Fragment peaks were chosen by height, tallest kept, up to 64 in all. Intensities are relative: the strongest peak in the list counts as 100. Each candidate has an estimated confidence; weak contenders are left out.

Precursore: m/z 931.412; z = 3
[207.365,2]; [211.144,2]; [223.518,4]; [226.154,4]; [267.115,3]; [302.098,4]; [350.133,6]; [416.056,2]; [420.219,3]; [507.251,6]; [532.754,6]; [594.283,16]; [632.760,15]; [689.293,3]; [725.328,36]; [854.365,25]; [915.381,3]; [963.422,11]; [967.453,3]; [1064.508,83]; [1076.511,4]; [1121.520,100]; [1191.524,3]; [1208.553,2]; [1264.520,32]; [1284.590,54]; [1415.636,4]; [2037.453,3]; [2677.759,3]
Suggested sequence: ADDPKVC[Carbamidomethyl]ESFDLMYGPLEMSSGSTR
Match confidence: 0.99
PTMs: carbamidomethylation on C7
Bonds covered: 13 of 24
Protein's organism: Nitrososphaera viennensis
Observed mass: 2791.214 Da
Residues whose order the peaks leave open: A1-D3, P4-E8, S9-D11, G22-R25
Peak identities:
[207.365,2] (?); [211.144,2] (int(PL)); [223.518,4] (?); [226.154,4] (int(PK)); [267.115,3] (?); [302.098,4] (b3); [350.133,6] (int(SFD)); [416.056,2] (?); [420.219,3] (y4); [507.251,6] (y5); [532.754,6] (y10²⁺); [594.283,16] (y6); [632.760,15] (b11²⁺); [689.293,3] (b12²⁺); [725.328,36] (y7); [854.365,25] (y8); [915.381,3] (b8); [963.422,11] (?); [967.453,3] (y9); [1064.508,83] (y10); [1076.511,4] (?); [1121.520,100] (y11); [1191.524,3] (?); [1208.553,2] (?); [1264.520,32] (b11); [1284.590,54] (y12); [1415.636,4] (y13); [2037.453,3] (?); [2677.759,3] (?)

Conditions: This sample is of Nitrososphaera viennensis EN76 origin. The sample: strain: EN76; material: cells; treatment: copper limitation (TETA chelator); time: 13 days; extract: TRIzol protein extract. Protease for the digest: trypsin. Instrument of acquisition: Q Exactive Plus. Multiply charged fragments may be listed at their singly charged m/z, since the data were charge-deconvoluted.